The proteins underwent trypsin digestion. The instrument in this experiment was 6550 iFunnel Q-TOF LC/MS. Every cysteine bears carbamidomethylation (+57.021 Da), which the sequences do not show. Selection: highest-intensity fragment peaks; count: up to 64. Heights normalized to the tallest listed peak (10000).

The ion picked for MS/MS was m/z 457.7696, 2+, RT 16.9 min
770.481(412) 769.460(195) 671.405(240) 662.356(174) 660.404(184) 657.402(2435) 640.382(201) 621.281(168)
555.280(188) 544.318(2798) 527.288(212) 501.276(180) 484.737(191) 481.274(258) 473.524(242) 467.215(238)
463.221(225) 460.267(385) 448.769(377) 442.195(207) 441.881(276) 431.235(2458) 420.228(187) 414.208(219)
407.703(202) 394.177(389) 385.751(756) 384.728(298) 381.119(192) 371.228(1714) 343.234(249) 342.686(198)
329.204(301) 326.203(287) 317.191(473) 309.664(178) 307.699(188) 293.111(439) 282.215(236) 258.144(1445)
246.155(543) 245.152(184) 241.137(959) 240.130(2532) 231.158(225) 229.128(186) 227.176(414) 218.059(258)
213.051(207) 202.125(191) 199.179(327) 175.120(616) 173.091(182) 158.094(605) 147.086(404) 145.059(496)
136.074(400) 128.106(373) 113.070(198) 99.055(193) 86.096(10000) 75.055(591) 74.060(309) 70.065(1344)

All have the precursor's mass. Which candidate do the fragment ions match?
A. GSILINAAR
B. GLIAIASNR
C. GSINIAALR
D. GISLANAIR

Result: A, GSILINAAR.

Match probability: 0.99
What each peak is:
ion	m/z
immonium L/I	86.096
y5	544.318
b3-H2O	240.130
y4	431.235
y6	657.402
b4	371.228
b3	258.144
y7++	385.751
y1	175.120
y1-NH3	158.094
y2	246.155
b2	145.059
y3	317.191
internal-IL	227.176
y7	770.481
prec-H2O++	448.769
internal-IL-CO	199.179
y6++	329.204
a4	343.234
y4-NH3	414.208
y5-NH3	527.288
y6-NH3	640.382
y2-NH3	229.128